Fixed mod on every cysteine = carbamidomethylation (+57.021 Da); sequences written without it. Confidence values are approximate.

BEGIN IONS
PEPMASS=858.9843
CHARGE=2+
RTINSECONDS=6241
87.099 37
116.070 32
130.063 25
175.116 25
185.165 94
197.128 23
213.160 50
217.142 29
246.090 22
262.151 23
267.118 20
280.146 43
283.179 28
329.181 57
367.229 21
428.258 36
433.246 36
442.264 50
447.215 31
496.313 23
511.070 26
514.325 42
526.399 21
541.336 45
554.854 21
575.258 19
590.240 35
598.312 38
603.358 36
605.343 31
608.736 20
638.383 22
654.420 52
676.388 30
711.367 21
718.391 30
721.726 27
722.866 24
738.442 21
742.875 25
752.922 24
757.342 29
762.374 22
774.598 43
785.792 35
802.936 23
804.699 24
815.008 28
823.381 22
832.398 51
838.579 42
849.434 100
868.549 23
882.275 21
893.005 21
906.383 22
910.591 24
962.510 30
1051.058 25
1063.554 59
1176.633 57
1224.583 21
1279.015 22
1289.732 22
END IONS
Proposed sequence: IVSQLLTLMDGLK[Carbamyl]SR
Confidence in the match: probable, 85%
Modifications: carbamylation on K13
Theoretical neutral mass: 1715.9604 Da
Explained intensity: 44%
Bond coverage: 11 of 14
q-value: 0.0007
Stretches of unproven order: I1-V2, S3-Q4, G11-L12
Peaks accounted for: 175.116 (y_1), 185.165 (a_2), 213.160 (b_2), 262.151 (y_2), 329.181 (int. SQL), 428.258 (b_4), 433.246 (y_3), 442.264 (int. SQLL), 541.336 (b_5), 603.358 (y_5), 654.420 (b_6), 718.391 (y_6), 738.442 (b_7-NH3), 752.922 (y_13^2+), 832.398 (y_7-NH3), 849.434 (y_7), 868.549 (b_8), 962.510 (y_8), 1063.554 (y_9), 1176.633 (y_10), 1289.732 (y_11)

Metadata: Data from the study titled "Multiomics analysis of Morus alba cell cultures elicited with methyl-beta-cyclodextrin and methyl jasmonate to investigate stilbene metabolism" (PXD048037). Sample origin: Morus alba. Conditions of this sample: material: suspension culture cells; extract: total protein, phenol extraction, tryptic digest. The protease here was trypsin. Fragmentation by CID; spectra measured on 6550 iFunnel Q-TOF LC/MS.